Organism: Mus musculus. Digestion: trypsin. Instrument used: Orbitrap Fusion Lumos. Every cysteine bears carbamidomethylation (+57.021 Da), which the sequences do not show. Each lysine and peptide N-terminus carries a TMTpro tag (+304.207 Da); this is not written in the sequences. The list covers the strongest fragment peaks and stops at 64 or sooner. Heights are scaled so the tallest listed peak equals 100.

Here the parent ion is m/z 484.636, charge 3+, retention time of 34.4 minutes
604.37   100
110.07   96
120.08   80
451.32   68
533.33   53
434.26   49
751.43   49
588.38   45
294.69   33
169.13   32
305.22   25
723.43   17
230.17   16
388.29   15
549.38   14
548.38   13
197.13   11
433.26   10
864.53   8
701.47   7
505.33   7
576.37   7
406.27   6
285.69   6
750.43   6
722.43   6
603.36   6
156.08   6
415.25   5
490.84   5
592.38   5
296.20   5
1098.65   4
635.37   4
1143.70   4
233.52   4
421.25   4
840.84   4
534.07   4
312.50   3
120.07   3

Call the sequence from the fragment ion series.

In neutral form, the 3+ precursor at m/z 484.636 has a mass of 1450.886 Da.

y ladder from the C-terminus, baseline water + proton = 19.018:
y1 451.32: +432.30 = K(+304.21)
y2 588.38: +137.06 = H
y3 701.47: +113.09 = L/I
The last y ion falls 750.42 short of MH+, which corresponds to a gap, not read here

With a proton (1.007) as the starting point, the b ladder from the N-terminus reads:
b1 434.26: +433.25 = E with the terminal +304.21
b2 533.33: +99.07 = V
b3 604.37: +71.04 = A
b4 751.43: +147.06 = F
b5 864.53: +113.10 = L/I
Last b ion to MH+ minus water: 569.35 = a gap that fits H + K(+304.21) (order open)

Spectrum assigned to EVAFLHK (calc. 1450.879 Da). Telling L from I takes more than these masses.

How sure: 0.99
Ions assigned: y1 = 451.32 | y2 = 588.38 | y2(2+) = 294.69 | y3 = 701.47 | b1 = 434.26 | b2 = 533.33 | b3 = 604.37 | b4 = 751.43 | b5 = 864.53 | a1 = 406.27 | a2 = 505.33 | a3 = 576.37 | H immonium = 110.07 | F immonium = 120.08 | cleaved tag = 305.22